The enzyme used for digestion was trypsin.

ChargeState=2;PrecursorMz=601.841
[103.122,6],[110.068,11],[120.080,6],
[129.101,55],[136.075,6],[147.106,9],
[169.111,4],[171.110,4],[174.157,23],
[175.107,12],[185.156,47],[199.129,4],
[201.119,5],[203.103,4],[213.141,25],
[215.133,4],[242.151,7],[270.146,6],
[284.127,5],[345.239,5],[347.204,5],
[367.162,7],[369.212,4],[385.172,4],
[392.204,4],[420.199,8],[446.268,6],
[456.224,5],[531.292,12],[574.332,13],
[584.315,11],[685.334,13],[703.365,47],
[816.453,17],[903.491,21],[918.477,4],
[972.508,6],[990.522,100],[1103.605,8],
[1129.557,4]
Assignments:
347.20  y(3)
369.21  b(4)-H2O
446.27  y(4)
574.33  y(5)
703.37  y(6)
816.45  y(7)
903.49  y(8)
972.51  y(9)-H2O
990.52  y(9)
1103.61  y(10)
Best match: VLSSIEQVTAR (prob. 0.99)
Elemental formula: C51H91N15O18
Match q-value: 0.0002